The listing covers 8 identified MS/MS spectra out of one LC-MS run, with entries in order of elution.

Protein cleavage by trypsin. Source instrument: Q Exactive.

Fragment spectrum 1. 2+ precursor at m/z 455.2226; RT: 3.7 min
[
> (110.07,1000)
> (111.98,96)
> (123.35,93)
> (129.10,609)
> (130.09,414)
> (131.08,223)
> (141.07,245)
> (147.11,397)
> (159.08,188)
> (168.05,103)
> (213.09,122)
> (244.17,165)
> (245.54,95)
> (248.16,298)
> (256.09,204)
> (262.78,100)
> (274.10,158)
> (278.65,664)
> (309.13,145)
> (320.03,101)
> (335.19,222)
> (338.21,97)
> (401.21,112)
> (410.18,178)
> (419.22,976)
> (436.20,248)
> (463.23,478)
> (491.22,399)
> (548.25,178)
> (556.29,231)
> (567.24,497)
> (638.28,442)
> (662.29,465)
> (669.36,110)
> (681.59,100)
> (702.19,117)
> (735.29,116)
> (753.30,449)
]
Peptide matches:
1. (-17.03)-QELHGNTK | 0.99
Modified residues: cyclisation to pyroglutamate on the N-terminus
Molecular formula: C38H60N12O14
Intensity explained: 65%
Bond coverage: 6 of 7
Neutral mass: 908.431 Da
Peak labels: 110.07 imm. H | 129.10 y1-H2O | 130.09 y1-NH3 | 147.11 y1 | 213.09 a2 | 248.16 y2 | 278.65 y5^2 | 309.13 HGN internal | 335.19 y6^2 | 401.21 y4-H2O | 410.18 HGNT internal | 419.22 y4 | 463.23 a4 | 491.22 b4 | 548.25 b5 | 556.29 y5 | 662.29 b6 | 669.36 y6

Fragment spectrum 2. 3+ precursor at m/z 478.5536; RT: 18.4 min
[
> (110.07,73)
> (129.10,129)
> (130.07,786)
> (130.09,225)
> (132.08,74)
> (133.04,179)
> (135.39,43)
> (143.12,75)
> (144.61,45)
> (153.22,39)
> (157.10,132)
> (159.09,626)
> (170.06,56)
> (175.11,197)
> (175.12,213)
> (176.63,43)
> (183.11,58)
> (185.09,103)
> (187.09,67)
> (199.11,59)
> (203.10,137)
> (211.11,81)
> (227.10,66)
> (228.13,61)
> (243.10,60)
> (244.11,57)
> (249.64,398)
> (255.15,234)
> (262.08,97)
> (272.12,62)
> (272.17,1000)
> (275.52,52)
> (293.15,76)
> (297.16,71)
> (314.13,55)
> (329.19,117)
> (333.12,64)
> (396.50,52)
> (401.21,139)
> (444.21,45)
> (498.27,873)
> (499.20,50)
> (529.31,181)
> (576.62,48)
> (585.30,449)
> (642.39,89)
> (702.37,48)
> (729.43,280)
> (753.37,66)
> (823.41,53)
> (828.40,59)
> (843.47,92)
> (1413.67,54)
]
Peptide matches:
1. TTC(+57.02)TAAGWSPEPR | 0.99
Modified residues: carbamidomethylation on C3
Molecular formula: C60H92N18O21S
Intensity explained: 61%
Bond coverage: 7 of 12
Neutral mass: 1432.639 Da
Peak labels: 133.04 imm. C(cam) | 159.09 imm. W | 175.11 a2 | 175.12 y1 | 185.09 b2-H2O | 199.11 PE-CO internal | 203.10 b2 | 227.10 PE internal | 244.11 GW internal | 249.64 y4^2 | 255.15 y2-NH3 | 262.08 TC(+57.02) internal | 272.17 y2 | 293.15 y5^2 | 314.13 SPE internal | 333.12 C(+57.02)TA internal | 401.21 y3 | 498.27 y4 | 585.30 y5 | 753.37 y6-H2O | 828.40 y7

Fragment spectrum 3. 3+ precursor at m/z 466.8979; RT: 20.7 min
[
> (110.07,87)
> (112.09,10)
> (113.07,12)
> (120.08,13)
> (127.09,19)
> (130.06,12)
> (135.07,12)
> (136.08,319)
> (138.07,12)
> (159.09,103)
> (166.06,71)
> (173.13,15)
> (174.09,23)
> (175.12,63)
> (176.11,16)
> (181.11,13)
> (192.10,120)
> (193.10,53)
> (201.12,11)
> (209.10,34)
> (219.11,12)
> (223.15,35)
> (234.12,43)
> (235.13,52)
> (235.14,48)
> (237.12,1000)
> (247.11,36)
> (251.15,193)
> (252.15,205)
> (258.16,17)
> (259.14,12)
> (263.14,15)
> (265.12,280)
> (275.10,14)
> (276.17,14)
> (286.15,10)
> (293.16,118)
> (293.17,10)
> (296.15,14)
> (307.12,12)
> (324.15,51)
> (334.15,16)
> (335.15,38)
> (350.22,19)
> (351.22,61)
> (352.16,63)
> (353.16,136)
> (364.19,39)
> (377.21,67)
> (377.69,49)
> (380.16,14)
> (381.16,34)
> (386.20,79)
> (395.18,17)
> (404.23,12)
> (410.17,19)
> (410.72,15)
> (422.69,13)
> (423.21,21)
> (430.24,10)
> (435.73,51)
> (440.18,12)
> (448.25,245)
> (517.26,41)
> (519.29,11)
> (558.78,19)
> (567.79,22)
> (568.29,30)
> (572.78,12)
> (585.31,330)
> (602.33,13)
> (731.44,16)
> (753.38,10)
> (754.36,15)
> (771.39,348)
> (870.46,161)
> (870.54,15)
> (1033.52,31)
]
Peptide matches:
1. TYTYVWHATTR | 0.99
Modified residues: none
Molecular formula: C65H91N17O18
Intensity explained: 72%
Bond coverage: 9 of 10
Neutral mass: 1397.672 Da
Peak labels: 110.07 imm. H | 112.09 imm. R-NH3 | 136.08 imm. Y | 159.09 imm. W | 175.12 y1 | 181.11 HA-CO internal | 209.10 HA internal | 235.14 YV-CO internal | 237.12 a2 | 247.11 b2-H2O | 258.16 VW-CO internal | 259.14 y2-NH3 | 263.14 YV internal | 265.12 b2 | 276.17 y2 | 286.15 VW internal | 293.16 y5^2 | 296.15 WH-CO internal | 324.15 WH internal | 364.19 TYV internal | 377.21 y3 | 377.69 y6-NH3^2 | 386.20 y6^2 | 395.18 WHA internal | 423.21 VWH internal | 430.24 y4-H2O | 435.73 y7^2 | 448.25 y4 | 517.26 y8^2 | 558.78 y9-H2O^2 | 567.79 y9^2 | 568.29 y5-NH3 | 585.31 y5 | 753.38 y6-H2O | 754.36 y6-NH3 | 771.39 y6 | 870.46 y7 | 1033.52 y8

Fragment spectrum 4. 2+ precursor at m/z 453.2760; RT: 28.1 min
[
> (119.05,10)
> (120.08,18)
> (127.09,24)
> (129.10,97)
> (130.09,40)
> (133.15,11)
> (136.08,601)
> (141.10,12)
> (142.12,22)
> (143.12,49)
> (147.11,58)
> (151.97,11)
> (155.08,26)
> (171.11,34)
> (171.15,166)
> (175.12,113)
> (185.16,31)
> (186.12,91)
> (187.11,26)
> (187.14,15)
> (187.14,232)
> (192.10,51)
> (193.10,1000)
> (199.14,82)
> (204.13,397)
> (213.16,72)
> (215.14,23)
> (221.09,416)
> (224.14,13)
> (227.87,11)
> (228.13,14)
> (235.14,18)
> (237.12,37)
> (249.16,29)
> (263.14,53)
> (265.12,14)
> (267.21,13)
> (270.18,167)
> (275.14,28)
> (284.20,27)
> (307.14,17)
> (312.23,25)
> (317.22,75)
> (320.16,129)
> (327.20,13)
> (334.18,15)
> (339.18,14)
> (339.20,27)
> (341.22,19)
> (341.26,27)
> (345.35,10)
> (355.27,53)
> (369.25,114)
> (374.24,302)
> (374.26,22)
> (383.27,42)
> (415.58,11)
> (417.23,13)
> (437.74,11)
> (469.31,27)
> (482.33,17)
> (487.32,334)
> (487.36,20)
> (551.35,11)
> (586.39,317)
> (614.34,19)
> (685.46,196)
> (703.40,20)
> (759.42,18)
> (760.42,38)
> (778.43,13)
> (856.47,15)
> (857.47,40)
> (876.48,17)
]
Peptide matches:
1. GYVVLGIGK | 0.99
Modified residues: none
Molecular formula: C43H72N10O11
Intensity explained: 81%
Bond coverage: 7 of 8
Neutral mass: 904.537 Da
Peak labels: 129.10 y1-H2O | 130.09 y1-NH3 | 136.08 imm. Y | 143.12 LG-CO internal | 147.11 y1 | 171.11 LG internal | 171.15 VV-CO internal | 185.16 VL-CO internal | 186.12 y2-H2O | 187.11 y2-NH3 | 193.10 a2 | 199.14 VV internal | 204.13 y2 | 213.16 VL internal | 221.09 b2 | 228.13 GIG internal | 235.14 YV-CO internal | 263.14 YV internal | 270.18 VLG internal | 284.20 LGI internal | 312.23 VVL internal | 317.22 y3 | 320.16 b3 | 341.22 LGIG internal | 369.25 VVLG internal | 374.24 y4 | 383.27 VLGI internal | 487.32 y5 | 586.39 y6 | 685.46 y7

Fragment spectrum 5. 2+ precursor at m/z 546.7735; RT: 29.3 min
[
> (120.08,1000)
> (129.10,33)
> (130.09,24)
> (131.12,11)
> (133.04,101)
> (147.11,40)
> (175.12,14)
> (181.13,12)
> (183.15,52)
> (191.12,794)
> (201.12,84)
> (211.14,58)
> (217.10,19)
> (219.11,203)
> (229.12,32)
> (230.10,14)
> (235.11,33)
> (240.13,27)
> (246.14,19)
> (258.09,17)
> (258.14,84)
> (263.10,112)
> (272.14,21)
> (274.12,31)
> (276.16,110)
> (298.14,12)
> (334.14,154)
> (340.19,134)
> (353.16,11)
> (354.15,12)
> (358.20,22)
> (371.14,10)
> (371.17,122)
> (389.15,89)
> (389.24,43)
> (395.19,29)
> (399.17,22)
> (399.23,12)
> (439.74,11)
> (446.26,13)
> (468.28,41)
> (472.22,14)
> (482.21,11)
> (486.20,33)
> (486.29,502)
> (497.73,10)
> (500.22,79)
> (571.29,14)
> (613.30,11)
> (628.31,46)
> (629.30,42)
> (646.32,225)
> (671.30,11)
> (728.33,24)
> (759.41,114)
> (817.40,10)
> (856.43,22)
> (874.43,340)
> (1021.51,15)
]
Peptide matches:
1. AFDIC(+57.02)PLEK | 0.99
Modified residues: carbamidomethylation on C5
Molecular formula: C49H77N11O15S
Intensity explained: 93%
Bond coverage: 8 of 8
Neutral mass: 1091.532 Da
Peak labels: 120.08 imm. F | 129.10 y1-H2O | 130.09 y1-NH3 | 133.04 imm. C(cam) | 147.11 y1 | 183.15 PL-CO internal | 191.12 a2 | 201.12 DI-CO internal | 211.14 PL internal | 219.11 b2 | 229.12 DI internal | 230.10 C(+57.02)P-CO internal | 235.11 FD-CO internal | 258.09 C(+57.02)P internal | 258.14 y2-H2O | 263.10 FD internal | 274.12 IC(+57.02) internal | 276.16 y2 | 334.14 b3 | 340.19 PLE internal | 371.17 IC(+57.02)P internal | 389.15 DIC(+57.02) internal | 389.24 y3 | 468.28 y4-H2O | 486.20 DIC(+57.02)P internal | 486.29 y4 | 500.22 C(+57.02)PLE internal | 628.31 y5-H2O | 629.30 y5-NH3 | 646.32 y5 | 759.41 y6 | 817.40 b7 | 856.43 y7-H2O | 874.43 y7 | 1021.51 y8

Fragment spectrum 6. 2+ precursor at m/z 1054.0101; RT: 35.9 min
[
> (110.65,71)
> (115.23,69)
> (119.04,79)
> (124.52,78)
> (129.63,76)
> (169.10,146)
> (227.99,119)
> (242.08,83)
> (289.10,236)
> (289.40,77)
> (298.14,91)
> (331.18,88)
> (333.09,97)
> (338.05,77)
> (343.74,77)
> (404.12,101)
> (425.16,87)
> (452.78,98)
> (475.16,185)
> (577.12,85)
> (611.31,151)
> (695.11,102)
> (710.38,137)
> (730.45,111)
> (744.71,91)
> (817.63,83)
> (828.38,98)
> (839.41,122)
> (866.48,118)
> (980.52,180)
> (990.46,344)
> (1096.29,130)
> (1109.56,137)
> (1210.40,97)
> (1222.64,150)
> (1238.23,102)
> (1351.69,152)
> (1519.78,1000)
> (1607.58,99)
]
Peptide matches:
1. IADC(+57.02)GAPAELENGVVTFSTR | 0.90
Modified residues: carbamidomethylation on C4
Molecular formula: C89H143N25O32S
Intensity explained: 47%
Bond coverage: 8 of 19
Neutral mass: 2106.006 Da
Peak labels: 289.10 C(+57.02)GA internal | 298.14 PAE internal | 333.09 DC(+57.02)G internal | 404.12 ADC(+57.02)G internal | 611.31 y5 | 710.38 y6 | 866.48 y8 | 980.52 y9 | 1109.56 y10 | 1222.64 y11 | 1351.69 y12 | 1519.78 y14

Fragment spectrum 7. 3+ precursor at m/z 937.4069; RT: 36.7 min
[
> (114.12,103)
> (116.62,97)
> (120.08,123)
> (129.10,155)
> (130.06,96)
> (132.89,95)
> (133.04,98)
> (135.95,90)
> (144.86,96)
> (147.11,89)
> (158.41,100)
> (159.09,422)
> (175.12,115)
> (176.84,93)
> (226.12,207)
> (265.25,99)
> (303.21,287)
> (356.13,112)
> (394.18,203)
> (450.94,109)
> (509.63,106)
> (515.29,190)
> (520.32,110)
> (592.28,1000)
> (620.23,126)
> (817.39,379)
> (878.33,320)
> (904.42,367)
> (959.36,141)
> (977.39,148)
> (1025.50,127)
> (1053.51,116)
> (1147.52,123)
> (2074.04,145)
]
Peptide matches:
1. TM(+15.99)AGQDEEVVQC(+57.02)LADGWSPQPTC(+57.02)SK | 0.90
Modified residues: oxidation on M2, carbamidomethylation on C12 and carbamidomethylation on C23
Molecular formula: C115H180N32O44S3
Intensity explained: 59%
Bond coverage: 9 of 24
Neutral mass: 2809.199 Da
Peak labels: 129.10 y1-H2O | 133.04 imm. C(cam) | 147.11 y1 | 159.09 imm. W | 226.12 PQ internal | 394.18 y3 | 592.28 y5 | 620.23 b6 | 817.39 y7 | 878.33 b8 | 904.42 y8 | 977.39 b9 | 1147.52 y10

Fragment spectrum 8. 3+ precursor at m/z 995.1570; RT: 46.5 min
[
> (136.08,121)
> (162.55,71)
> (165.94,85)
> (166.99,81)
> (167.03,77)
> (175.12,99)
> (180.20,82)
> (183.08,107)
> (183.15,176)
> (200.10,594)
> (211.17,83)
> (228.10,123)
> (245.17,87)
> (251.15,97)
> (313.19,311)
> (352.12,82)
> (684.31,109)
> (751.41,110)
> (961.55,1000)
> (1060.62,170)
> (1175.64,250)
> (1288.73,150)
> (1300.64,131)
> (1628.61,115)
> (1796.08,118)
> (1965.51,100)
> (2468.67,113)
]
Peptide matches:
1. AQLYIDC(+57.02)EKMENAELDVPIQSIFTR | 0.90
Modified residues: carbamidomethylation on C7
Molecular formula: C130H207N33O43S2
Intensity explained: 63%
Bond coverage: 8 of 24
Neutral mass: 2982.449 Da
Peak labels: 136.08 imm. Y | 175.12 y1 | 183.08 b2-NH3 | 200.10 b2 | 313.19 b3 | 751.41 y6 | 961.55 y8 | 1060.62 y9 | 1175.64 y10 | 1288.73 y11